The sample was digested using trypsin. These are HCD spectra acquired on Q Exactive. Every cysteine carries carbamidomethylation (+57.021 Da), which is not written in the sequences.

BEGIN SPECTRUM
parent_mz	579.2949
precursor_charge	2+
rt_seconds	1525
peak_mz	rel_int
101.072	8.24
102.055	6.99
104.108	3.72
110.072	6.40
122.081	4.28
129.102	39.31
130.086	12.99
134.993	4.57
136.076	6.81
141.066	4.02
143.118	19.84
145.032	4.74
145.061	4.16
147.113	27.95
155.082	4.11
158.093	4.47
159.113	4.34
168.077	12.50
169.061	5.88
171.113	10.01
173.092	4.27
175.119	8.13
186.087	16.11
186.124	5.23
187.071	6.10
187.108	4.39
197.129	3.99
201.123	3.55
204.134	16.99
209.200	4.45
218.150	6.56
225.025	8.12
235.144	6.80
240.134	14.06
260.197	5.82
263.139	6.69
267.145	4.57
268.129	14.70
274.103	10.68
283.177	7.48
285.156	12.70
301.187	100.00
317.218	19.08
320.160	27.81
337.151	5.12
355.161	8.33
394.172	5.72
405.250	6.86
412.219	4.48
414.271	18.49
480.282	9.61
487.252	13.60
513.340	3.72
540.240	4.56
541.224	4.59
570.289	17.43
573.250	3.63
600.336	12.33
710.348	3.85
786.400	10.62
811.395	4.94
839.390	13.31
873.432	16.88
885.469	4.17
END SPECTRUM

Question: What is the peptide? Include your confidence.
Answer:
1. QGVSGELGEPGK (99%)

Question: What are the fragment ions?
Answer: a1 101.072, E immonium 102.055, y1-18 129.102, y1-17 130.086, int LG-28 143.118, int SG 145.061, y1 147.113, int PG 155.082, a2 158.093, b2-18 168.077, b2-17 169.061, int LG 171.113, b2 186.087, y2-18 186.124, int GE 187.071, y2-17 187.108, y2 204.134, b3-18 267.145, b3-17 268.129, int SGE 274.103, y3-18 283.177, b3 285.156, y3 301.187, b4-17 355.161, y4-18 412.219, y5 487.252, b6-18 540.240, b6-17 541.224, parent-18^2 570.289, y6 600.336, b8-18 710.348, y8 786.400, b9-18 839.390, y9 873.432

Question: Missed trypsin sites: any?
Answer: Zero.